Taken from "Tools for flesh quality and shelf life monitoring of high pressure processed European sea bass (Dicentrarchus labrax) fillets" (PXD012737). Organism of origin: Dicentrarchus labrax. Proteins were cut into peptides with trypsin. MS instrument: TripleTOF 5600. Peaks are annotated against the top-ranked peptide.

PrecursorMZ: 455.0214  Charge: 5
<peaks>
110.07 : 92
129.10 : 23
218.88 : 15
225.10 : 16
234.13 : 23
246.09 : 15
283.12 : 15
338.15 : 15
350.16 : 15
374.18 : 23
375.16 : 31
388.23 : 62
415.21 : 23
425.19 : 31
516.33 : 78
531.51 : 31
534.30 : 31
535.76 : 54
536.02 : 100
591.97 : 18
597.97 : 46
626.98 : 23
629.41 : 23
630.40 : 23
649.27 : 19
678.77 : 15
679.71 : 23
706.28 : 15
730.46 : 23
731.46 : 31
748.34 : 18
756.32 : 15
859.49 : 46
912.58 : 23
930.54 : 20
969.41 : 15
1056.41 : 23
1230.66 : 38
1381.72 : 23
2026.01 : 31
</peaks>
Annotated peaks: 110.07 [imm H] | 516.33 [y4] | 388.23 [y3] | 597.97 [y15+++] | 859.49 [y7] | 1230.66 [y10] | 534.30 [y9++] | 2026.01 [y17] | 626.98 [y16+++] | 730.46 [y6] | 629.41 [y5] | 930.54 [y8]
Interpretation: MNFSHGTHEYHAETIKNVR (prob. 99%)
Modifications: none; Calculated monoisotopic mass: 2270.0651 Da; Precursor error: +2.4 ppm; Matched intensity: 42%; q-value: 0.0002